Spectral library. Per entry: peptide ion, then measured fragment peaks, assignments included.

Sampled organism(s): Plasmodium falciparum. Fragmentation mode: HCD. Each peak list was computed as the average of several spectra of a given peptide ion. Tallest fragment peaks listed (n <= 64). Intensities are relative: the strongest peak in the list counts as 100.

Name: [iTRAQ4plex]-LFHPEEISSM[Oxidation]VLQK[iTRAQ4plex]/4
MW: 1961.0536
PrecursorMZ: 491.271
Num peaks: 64
101.071 5 immonium Q
102.055 3 immonium E
110.072 12 immonium H
129.066 3
129.103 3
131.118 3
136.076 12
145.108 18 intact tag
153.066 8
155.082 5
175.120 3
185.166 4
199.109 5 int PE-CO
201.136 3
201.628 4 y2-NH3++
212.104 3
227.104 9 int PE
228.183 7
246.194 4
257.141 3
258.194 6 b1
289.212 3
291.216 74 y1
301.200 4
303.181 3
328.188 4
336.714 6
338.719 5
348.238 8
356.147 17 int PEE
370.716 12
384.713 28 b5++
401.265 29 y2-H2O
402.248 70 y2-NH3
404.302 7
405.262 14 b2
419.275 36 y2
426.723 6
435.237 11
441.239 4
446.913 3
448.232 4
449.235 100 b6++
469.231 5 int PEEI
482.775 3
485.288 4
497.323 5
505.777 32 b7++
514.328 20 a3
518.348 4
532.360 28 y3
540.288 23 b8-H2O++
542.323 32 b3
549.293 10 b8++
573.338 6
574.799 41
583.805 16 b9-H2O++
592.810 4 b9++
620.324 4
631.429 5 y4
657.323 4 b10-H2O++
768.420 5 b5
897.463 9 b6
1010.548 4 b7
Estimated probability: 99%

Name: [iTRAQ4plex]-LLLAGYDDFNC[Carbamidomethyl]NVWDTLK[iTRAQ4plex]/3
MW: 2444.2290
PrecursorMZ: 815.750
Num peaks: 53
110.071 14
127.086 8
129.065 6 int AG
129.102 12
130.064 16
132.080 17
133.043 3 immonium C(cam)
136.076 35 immonium Y
141.102 4
142.065 8
145.107 18 intact tag
157.096 5
159.091 9 immonium W
167.081 8
170.059 5
173.091 6
173.526 8
175.087 3
181.061 8
183.113 4
183.149 10
201.123 7
230.197 7 a1
246.193 9
254.150 5
258.192 7 b1
291.215 100 y1
348.236 8
371.277 21 b2
378.247 10
388.267 11
392.262 10
402.247 8
404.299 50 y2
454.280 6
456.365 13 a3
484.362 35 b3
491.330 8
505.346 59 y3
555.399 30 b4
563.330 17
602.364 6 y4-H2O
603.365 7
610.332 7
612.422 31 b5
620.374 46 y4
662.326 14
747.489 9 a6
775.480 8 b6
806.453 41 y5
817.398 6
890.503 9 b7
1005.538 15 b8
Estimated probability: 99%

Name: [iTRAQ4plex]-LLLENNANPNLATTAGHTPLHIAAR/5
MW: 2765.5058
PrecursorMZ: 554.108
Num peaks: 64
110.072 50 immonium H
136.076 15
145.108 20 intact tag
158.093 7 y1-NH3
167.082 14
175.120 24 y1
183.150 10
184.108 11 int NP-CO
186.088 7 int NA
195.077 17
195.088 13 int GH
200.140 13 int NL-CO
212.068 7
212.104 57 int NP
228.135 11 int NL
229.094 9 int NN
239.115 10 int HT
246.157 11 y2
256.130 7
258.194 21 b1
280.166 9
284.173 11 y5++
291.216 19
292.094 11
296.136 8 int GHT
323.100 9
325.188 16 int PNL
351.204 16
367.174 7 int TAGH
371.278 43 b2
389.240 11 y7++
404.301 8
412.737 6
421.252 12
430.278 34 y4
439.766 7 y8++
456.368 14 a3
456.770 8
468.221 8
484.363 55 b3
499.290 17 y9-H2O++
527.801 9 y10-H2O++
536.805 7 y10++
563.320 11 y11-H2O++
567.338 24 y5
572.324 10 y11++
581.324 7
613.406 49 b4
613.844 13 y12-H2O++
622.848 12 y12++
664.368 13 y13-H2O++
673.373 17 y13++
680.424 7 y6
699.887 12 y14-H2O++
708.891 19 y14++
727.450 43 b5
765.435 10 y15++
777.475 100 y7
822.958 8
824.465 10 b6-NH3
841.493 22 b6
878.523 26 y8
912.530 8 b7
1072.604 9 y10
Estimated probability: 99%